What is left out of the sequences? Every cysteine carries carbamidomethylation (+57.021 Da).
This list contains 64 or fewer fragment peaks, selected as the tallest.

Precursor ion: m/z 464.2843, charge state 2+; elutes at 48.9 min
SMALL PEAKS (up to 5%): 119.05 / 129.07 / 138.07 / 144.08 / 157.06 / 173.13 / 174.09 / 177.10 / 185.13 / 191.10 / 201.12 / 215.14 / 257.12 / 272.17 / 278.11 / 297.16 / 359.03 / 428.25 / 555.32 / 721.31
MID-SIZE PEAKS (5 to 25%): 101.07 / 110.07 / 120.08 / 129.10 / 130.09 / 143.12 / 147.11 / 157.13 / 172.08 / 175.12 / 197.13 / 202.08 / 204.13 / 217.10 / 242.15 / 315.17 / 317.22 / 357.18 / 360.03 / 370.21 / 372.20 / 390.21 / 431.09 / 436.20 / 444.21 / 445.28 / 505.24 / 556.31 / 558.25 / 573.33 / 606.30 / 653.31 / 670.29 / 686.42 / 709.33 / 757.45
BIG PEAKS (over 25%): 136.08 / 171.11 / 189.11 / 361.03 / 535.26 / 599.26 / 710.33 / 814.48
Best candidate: LGALQQLGK
Assignment confidence: confident, 99%
Alternative assignments: none found
Molecular formula: C41H74N12O12
Error: -0.9 ppm
Bonds covered: 8 of 8
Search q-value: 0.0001
Measured neutral mass: 926.554 Da
Explained peaks: Imm-Q 101.07 | y_1-18 129.10 | y_1-17 130.09 | a_2 143.12 | y_1 147.11 | b_2 171.11 | y_2 204.13 | b_3 242.15 | y_3 317.22 | int LQQ 370.21 | y_4-17 428.25 | y_4 445.28 | y_5-17 556.31 | y_5 573.33 | y_6 686.42 | y_7 757.45 | y_8 814.48
Probably co-isolated: NSLENYAYNM(ox)R (3+), giving y_1 175.12 | b_2 202.08 | b_3 315.17 | y_3 436.20 | b_4 444.21 | b_5 558.25 | y_4 599.26 | y_5 670.29 | b_6 721.31

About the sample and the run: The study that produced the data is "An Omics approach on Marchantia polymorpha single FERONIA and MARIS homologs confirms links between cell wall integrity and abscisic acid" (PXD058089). organism=Marchantia polymorpha. Sample conditions: run type: fraction series; material: thallus with rhizoids; pooled conditions: Tak-1, Tak-2, Mpfer-1, Mpmri-1; extract: strong cation exchange fractionation; fraction: SCX fraction 7. Protein cleavage by trypsin. Acquisition: HCD on Q Exactive Plus.